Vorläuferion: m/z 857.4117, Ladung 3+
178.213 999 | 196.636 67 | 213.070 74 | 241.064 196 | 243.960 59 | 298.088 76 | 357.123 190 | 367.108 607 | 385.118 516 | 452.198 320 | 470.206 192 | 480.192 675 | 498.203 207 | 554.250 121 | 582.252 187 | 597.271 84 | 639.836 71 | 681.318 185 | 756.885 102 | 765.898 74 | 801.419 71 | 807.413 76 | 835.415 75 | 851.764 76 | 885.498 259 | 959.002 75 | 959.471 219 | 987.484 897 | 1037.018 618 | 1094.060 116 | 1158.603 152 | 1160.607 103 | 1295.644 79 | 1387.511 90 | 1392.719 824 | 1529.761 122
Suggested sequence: C(pyrocam)PGSIVGGC(cam)VAHPHSWPWQVSLR
Estimated probability: 0.40
Peak annotations:
  885.498 y(7)
  1158.603 y(9)
  1392.719 y(11)
  987.484 y(17)^2
  1037.018 y(18)^2
  241.064 b(2)
  298.088 b(3)
  385.118 b(4)
  498.203 b(5)
  597.271 b(6)
  756.885 y(12)-NH3^2
  367.108 b(4)-H2O
  480.192 b(5)-H2O
  213.070 a(2)
  357.123 a(4)
  470.206 a(5)

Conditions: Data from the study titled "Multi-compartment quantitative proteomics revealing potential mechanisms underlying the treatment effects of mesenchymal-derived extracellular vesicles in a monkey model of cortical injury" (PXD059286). Species of origin: Macaca mulatta. High Select depletion of abundant plasma proteins, detergent-cocktail extraction, precipitation and on-pellet trypsin digestion (SEPOD); nano-LC on 65 cm CSH C18 column, 180 min gradient, Orbitrap Fusion Lumos DDA, 240k MS1, HCD MS2 in Orbitrap. Proteins were cut into peptides with trypsin. The fragmentation method was HCD, and the measurements were made on Orbitrap Fusion Lumos.